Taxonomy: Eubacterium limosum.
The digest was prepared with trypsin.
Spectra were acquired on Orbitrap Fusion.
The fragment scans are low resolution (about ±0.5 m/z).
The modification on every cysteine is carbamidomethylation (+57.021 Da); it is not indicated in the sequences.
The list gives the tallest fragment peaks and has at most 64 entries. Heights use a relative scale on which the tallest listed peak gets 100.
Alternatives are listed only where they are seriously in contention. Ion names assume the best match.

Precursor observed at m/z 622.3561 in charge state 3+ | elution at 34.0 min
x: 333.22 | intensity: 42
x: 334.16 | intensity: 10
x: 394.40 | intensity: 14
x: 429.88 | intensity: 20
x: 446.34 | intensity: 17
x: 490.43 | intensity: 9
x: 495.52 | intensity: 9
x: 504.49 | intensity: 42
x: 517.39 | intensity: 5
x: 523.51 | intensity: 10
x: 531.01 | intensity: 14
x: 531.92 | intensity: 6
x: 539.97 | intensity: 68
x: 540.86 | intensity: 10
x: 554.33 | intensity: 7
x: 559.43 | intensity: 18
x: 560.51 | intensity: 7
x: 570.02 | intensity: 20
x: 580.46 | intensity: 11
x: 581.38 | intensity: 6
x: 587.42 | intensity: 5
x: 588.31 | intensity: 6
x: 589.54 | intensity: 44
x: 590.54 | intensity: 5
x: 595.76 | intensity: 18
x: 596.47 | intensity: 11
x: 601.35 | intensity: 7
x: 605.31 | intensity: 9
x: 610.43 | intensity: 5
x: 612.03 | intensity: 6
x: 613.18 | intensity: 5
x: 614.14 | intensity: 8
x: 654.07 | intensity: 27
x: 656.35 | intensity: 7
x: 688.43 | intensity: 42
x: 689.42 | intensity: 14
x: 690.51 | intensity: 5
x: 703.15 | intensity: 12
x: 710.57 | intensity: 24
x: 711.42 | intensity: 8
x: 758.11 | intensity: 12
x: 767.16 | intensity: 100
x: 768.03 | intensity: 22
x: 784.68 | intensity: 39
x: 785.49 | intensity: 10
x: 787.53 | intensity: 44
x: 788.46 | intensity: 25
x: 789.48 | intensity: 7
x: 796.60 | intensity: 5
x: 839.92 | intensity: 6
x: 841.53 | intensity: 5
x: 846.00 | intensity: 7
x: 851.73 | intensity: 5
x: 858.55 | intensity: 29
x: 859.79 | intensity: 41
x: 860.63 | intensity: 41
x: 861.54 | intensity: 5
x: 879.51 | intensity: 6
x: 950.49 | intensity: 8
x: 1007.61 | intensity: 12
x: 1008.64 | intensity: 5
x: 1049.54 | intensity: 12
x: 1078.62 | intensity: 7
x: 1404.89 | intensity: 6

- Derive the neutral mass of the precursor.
  That works out to 1864.046 Da: (m/z − 1.00728) × 3.

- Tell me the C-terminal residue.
  That is lysine (K).

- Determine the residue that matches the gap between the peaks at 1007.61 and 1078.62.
  Difference 71.01, in line with alanine (A) (residue mass 71.04).

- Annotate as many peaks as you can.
  333.22 (y2), 394.40 (y6^2), 429.88 (y7^2), 446.34 (y3), 495.52 (b10-H2O^2), 504.49 (b10^2), 531.01 (b11-H2O^2), 539.97 (b11^2), 554.33 (b5), 559.43 (y4), 560.51 (y4+i), 580.46 (b12-H2O^2), 589.54 (b12^2), 612.03 (y11-H2O^2), 654.07 (b13^2), 656.35 (y12^2), 688.43 (y5), 689.42 (y5+i), 710.57 (b14^2), 758.11 (b15-H2O^2), 767.16 (b15^2), 787.53 (y6), 788.46 (y6+i), 841.53 (y7-NH3), 858.55 (y7), 859.79 (b16^2), 1007.61 (b10), 1008.64 (b10+i), 1078.62 (b11)

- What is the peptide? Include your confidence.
  KSPIQAPDGLAVELLWK [0.99]

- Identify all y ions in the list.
  y2, y3, y4, y5, y6, y7 and y12.

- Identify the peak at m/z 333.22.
  What appears at m/z 333.22 is y2, namely the last 2 residues (WK), charge 1+.

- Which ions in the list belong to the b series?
  b5, b10, b11, b12, b13, b14, b15 and b16.